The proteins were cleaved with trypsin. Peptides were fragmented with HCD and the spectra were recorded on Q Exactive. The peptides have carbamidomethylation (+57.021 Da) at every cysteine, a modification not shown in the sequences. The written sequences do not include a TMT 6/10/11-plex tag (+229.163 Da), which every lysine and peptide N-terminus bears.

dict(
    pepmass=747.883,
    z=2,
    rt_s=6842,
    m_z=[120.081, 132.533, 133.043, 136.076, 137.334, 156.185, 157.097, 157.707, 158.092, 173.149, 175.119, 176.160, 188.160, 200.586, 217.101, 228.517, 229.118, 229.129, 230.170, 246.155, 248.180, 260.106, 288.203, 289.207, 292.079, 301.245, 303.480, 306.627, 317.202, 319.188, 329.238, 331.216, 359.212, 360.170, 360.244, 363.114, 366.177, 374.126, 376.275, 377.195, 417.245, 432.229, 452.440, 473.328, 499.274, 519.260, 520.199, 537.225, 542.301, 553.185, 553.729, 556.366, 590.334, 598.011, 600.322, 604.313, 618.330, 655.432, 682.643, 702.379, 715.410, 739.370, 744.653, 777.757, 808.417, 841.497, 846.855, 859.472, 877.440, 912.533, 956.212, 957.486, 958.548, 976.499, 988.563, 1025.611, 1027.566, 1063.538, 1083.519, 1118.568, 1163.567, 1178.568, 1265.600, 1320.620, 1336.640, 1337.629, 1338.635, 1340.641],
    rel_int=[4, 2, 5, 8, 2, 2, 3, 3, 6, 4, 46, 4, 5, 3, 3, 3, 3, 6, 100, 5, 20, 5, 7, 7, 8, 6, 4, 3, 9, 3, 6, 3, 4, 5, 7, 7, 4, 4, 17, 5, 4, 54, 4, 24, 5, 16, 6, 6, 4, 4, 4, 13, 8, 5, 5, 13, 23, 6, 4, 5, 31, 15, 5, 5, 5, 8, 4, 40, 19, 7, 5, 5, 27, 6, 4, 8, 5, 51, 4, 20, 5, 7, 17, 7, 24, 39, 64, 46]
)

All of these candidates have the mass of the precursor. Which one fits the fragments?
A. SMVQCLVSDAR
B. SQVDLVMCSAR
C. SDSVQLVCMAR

Best fit: C
Matching b and y ions: 4 for A, 4 for B and 15 for C.

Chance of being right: 0.99
Identified fragments: 175.119 = y1, 246.155 = y2, 377.195 = y3, 537.225 = y4, 877.440 = y7, 976.499 = y8, 1063.538 = y9, 1178.568 = y10, 317.202 = b1, 432.229 = b2, 519.260 = b3, 618.330 = b4, 859.472 = b6, 958.548 = b7, 1118.568 = b8, 158.092 = y1-17, 229.129 = y2-17, 360.170 = y3-17, 520.199 = y4-17, 600.322 = b4-18, 289.207 = a1, 590.334 = a4, 739.370 = parent-17(2+), 363.114 = internal CMA, 133.043 = immonium C(cam), 230.170 = tag ion